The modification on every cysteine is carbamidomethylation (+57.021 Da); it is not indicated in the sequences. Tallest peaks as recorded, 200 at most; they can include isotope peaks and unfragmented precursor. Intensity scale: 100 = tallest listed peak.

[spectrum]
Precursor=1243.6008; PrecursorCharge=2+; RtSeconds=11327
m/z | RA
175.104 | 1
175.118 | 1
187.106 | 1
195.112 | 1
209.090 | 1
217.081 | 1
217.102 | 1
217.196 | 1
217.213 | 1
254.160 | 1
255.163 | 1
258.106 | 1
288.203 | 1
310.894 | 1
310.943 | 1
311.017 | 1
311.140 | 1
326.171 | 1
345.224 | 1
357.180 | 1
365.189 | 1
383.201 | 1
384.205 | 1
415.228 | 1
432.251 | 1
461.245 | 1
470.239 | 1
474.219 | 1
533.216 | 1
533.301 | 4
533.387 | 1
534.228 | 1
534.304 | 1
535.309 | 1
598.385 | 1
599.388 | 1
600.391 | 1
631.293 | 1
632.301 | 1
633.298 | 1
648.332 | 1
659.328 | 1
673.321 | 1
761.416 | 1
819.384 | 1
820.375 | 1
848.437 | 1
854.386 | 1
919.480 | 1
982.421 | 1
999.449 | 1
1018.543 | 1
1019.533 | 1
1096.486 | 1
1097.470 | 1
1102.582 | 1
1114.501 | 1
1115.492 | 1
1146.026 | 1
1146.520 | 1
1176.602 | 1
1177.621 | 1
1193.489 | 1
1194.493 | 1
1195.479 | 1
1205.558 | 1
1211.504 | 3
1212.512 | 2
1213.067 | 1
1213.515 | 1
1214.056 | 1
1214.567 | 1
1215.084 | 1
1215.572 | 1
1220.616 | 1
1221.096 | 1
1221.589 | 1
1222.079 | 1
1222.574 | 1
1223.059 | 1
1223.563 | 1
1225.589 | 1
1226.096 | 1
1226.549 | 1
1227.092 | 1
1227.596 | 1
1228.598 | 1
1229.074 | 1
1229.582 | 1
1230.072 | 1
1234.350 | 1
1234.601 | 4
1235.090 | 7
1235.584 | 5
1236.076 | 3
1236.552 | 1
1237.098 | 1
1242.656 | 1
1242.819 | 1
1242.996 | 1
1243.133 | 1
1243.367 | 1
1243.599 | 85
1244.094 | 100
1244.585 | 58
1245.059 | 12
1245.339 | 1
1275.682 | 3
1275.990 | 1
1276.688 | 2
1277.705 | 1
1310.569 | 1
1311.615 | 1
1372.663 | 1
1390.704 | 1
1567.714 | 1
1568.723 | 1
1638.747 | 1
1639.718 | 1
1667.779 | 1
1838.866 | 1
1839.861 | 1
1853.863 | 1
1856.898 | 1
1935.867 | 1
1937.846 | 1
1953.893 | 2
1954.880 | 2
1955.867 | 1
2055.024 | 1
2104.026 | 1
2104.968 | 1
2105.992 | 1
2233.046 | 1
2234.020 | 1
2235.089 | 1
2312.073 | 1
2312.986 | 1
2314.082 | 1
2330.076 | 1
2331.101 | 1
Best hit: RPESYWYNDVGTVASIDTSGIR - 99%
Modified residues: none; Explained intensity: 86%; Bond coverage: 20 of 21; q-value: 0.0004; Observed mass: 2485.187 Da; Residues whose order the peaks leave open: G11-T12
Identified fragments: 1244.09 p++ 13C; 1243.60 p++; 1244.59 p++ 13C2; 1234.60 p-H2O++; 533.30 y5; 1211.50 b9; 1275.68 y13; 1953.89 b17; 1212.51 b9 13C; 1276.69 y13 13C; 254.16 b2; 534.30 y5 13C; 175.12 y1; 383.20 b3; 2233.05 y20; 1213.52 b9 13C2; 2104.03 y19; 1310.57 b10; 2312.07 b21; 1176.60 y12; 1838.87 b16; 1567.71 b13; 2330.08 y21; 1194.49 b9-NH3; 255.16 b2 13C; 1096.49 b8; 919.48 y9; 648.33 y6; 1638.75 b14; 1935.87 b17-H2O; 1839.86 b16 13C; 1390.70 y14; 848.44 y8; 432.25 y4; 1568.72 b13 13C; 217.08 internal ES; 633.30 b5; 384.21 b3 13C; 345.22 y3; 1018.54 y10; 470.24 b4; 631.29 y6-NH3; 982.42 b7; 1193.49 b9-H2O; 1853.86 y17; 288.20 y2; 819.38 b6; 854.39 b15-H2O++; 632.30 y6-NH3 13C; 761.42 y7; 1102.58 y11-NH3; 535.31 y5 13C2; 415.23 y4-NH3; 365.19 b3-H2O

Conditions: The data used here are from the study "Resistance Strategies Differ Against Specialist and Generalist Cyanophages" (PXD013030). Sample conditions: organism: Synechococcus; treatment: cyanophage infection. Protein cleavage by trypsin. Data were collected with HCD fragmentation on Q Exactive.